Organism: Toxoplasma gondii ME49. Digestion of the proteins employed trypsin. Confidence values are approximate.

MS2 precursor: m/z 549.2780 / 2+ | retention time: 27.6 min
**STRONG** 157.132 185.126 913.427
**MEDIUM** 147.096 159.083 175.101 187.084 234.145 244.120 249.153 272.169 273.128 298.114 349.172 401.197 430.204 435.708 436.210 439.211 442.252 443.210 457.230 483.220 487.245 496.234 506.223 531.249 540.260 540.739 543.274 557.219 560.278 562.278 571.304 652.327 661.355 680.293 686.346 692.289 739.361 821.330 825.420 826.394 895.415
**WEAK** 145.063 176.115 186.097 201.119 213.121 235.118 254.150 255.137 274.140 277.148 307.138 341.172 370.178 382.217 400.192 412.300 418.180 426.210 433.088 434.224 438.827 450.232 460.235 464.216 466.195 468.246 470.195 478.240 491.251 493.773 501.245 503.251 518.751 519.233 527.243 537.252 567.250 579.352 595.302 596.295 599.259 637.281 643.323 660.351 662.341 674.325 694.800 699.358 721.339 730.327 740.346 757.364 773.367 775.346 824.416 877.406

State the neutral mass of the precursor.
That works out to 1096.541 Da: (m/z − 1.00728) × 2.

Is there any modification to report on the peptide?
No reportable modification.

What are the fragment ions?
- a2, 157.132
- b2, 185.126
- y2, 234.145
- b3-H2O, 254.150
- y3, 349.172
- y7^2, 370.178
- y4, 496.234
- b6, 503.251
- y5, 595.302
- y6, 652.327
- y7-H2O, 721.339
- y7, 739.361
- y8, 826.394
- y9-H2O, 895.415
- y9, 913.427

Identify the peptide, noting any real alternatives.
ALSSSGVFDSK 99%

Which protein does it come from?
Dynamin-related protein DRPB (DRPB, A0A125YT62), residues 824 to 834.

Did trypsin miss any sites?
The peptide contains none.